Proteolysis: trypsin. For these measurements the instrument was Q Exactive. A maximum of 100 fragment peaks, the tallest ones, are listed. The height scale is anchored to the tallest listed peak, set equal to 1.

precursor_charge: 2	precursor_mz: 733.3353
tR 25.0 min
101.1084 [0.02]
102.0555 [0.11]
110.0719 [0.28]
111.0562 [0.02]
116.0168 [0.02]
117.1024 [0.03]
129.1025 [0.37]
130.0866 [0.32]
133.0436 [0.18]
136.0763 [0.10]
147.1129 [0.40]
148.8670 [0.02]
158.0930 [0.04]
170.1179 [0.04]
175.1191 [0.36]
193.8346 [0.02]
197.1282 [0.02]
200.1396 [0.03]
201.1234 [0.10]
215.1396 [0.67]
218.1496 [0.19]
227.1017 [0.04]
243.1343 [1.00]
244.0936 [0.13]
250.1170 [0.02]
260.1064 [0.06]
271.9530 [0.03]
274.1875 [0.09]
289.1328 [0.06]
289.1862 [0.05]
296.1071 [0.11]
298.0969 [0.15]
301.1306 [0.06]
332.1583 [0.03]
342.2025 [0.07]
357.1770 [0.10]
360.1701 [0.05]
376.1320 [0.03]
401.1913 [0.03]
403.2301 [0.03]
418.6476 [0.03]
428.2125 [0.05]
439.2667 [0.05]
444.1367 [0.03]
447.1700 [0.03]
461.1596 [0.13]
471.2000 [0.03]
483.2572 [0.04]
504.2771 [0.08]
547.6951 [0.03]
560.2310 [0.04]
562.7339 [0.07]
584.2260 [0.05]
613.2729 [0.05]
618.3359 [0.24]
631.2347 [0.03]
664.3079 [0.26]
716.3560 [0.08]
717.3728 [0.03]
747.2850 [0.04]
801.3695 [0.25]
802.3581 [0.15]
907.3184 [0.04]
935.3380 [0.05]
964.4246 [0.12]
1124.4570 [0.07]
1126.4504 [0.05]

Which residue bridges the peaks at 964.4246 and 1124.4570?
The step is 160.0324; cysteine (C) with carbamidomethylation has residue mass 160.0306 and matches it.

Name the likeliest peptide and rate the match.
LEVC(cam)YHC(cam)TNAAK
Match confidence: firm

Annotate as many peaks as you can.
243.1343 [b2]; 215.1396 [a2]; 147.1129 [y1]; 129.1025 [y1-18]; 130.0866 [y1-17]; 110.0719 [immonium H]; 664.3079 [y6]; 801.3695 [y7]; 218.1496 [y2]; 133.0436 [immonium C(cam)]; 802.3581 [b6]; 298.0969 [internal HC(cam)]; 461.1596 [internal C(cam)YH]; 964.4246 [y8]; 102.0555 [immonium E]; 136.0763 [immonium Y]; 201.1234 [y2-17]; 504.2771 [y5]; 1124.4570 [y9]; 342.2025 [b3]; 562.7339 [y9^2+]; 301.1306 [internal YH]; 260.1064 [internal VC(cam)]; 289.1862 [y3]; 560.2310 [internal VC(cam)YH]; 401.1913 [y7^2+]; 403.2301 [y4]; 200.1396 [y2-18]; 101.1084 [immonium K]

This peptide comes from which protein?
Extracellular solute-binding protein (HMPREF9195_01129, A0AA87NQK7, Treponema medium), residues 168 to 179.